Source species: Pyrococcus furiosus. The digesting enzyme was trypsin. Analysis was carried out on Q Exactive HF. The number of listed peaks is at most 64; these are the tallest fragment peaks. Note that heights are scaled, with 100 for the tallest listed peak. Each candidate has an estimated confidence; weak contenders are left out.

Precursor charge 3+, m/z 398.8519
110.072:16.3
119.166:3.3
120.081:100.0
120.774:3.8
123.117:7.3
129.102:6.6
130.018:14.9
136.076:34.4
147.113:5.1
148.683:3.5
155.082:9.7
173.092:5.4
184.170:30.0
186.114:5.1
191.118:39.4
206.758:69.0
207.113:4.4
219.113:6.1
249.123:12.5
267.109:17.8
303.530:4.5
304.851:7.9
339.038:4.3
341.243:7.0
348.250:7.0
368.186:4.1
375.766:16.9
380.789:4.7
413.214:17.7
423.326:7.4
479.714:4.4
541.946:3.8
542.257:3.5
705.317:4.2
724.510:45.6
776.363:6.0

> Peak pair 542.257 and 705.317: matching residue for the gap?
A difference of 163.060 is observed; it matches tyrosine (Y), residue mass 163.063.

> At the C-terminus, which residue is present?
That is lysine (K).

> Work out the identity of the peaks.
147.113: y1, 413.214: y3, 207.113: y3²⁺, 542.257: y4, 705.317: y5, 776.363: y6, 219.113: b2, 129.102: y1-H2O, 479.714: y8-H2O²⁺, 191.118: a2, 267.109: int. EH, 110.072: immonium H, 120.081: immonium F, 136.076: immonium Y

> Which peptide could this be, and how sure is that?
AFEAAYEHEK 0.99

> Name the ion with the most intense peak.
m/z 120.081 corresponds to immonium F, i.e. the immonium ion of phenylalanine.

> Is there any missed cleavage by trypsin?
No, none.

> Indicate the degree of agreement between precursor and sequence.
We calculate m/z 398.8524, so the error is -1.2 ppm.